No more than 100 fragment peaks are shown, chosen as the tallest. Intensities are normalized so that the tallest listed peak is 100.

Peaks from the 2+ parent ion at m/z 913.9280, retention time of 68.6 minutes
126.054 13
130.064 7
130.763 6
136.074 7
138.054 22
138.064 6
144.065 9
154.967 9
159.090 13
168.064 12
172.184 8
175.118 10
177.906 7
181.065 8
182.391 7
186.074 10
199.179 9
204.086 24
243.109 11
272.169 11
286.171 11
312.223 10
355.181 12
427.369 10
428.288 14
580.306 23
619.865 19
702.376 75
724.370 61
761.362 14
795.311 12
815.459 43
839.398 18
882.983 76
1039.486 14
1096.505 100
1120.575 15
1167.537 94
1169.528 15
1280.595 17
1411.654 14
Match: WTQMLAGAEDGGPGPSPR
Est. probability: 90%
Other possibilities: -
Modified residues: none; Calculated mass: 1825.8417 Da; From protein: Multiple epidermal growth factor-like domains protein 8 (MEGF8, Q7Z7M0); Precursor neutral mass: 1825.841 Da
Fragment matches:
| m/z | ion |
|---|---|
| 159.090 | imm(W) |
| 175.118 | y1 |
| 272.169 | y2 |
| 724.370 | y8 |
| 761.362 | y16-H2O++ |
| 839.398 | y9 |
| 1039.486 | y11 |
| 1096.505 | y12 |
| 1167.537 | y13 |
| 1411.654 | y15 |

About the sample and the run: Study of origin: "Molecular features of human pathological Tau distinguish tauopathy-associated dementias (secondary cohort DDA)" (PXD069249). The sample was obtained from Homo sapiens. Recorded for this sample: material: brain tissue, Brodmann area 39; extract: sarkosyl-insoluble fraction; clinical group: corticobasal degeneration. The peptides come from proteins digested with trypsin. The mass spectrometer used was Q Exactive HF, with HCD as the fragmentation method.